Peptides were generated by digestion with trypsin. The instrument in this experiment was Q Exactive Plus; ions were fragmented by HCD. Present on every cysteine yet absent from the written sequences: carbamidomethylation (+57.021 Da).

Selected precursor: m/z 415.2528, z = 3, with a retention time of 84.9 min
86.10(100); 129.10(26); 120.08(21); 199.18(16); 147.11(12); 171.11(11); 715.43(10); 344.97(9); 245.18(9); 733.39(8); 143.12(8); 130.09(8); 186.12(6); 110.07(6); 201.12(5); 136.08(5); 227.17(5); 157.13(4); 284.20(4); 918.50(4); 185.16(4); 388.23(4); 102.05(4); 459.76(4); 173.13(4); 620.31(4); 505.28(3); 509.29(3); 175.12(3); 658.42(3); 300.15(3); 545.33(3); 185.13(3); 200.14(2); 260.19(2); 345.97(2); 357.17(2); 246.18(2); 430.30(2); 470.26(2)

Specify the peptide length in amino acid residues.
12 residues.

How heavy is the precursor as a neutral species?
Applying (m/z − 1.00728) × 3 yields 1242.737 Da.

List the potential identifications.
LLVGKLN[Deamidated]GMGLK
Probability: 98%

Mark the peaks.
86.10 = imm(L/I) | 129.10 = y1-H2O | 199.18 = a2 | 147.11 = y1 | 171.11 = int(GL) | 733.39 = y7 | 143.12 = int(GL-CO) | 130.09 = y1-NH3 | 186.12 = int(GK) | 227.17 = b2 | 918.50 = y9 | 459.76 = y9(2+) | 620.31 = y6 | 505.28 = y5 | 509.29 = y10(2+) | 260.19 = y2

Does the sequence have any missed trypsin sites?
1; cleavage was missed after K5.

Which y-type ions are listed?
y1, y2, y5, y6, y7, y9 and y10.

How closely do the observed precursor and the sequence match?
The expected m/z is 415.2529, making the error -0.3 ppm.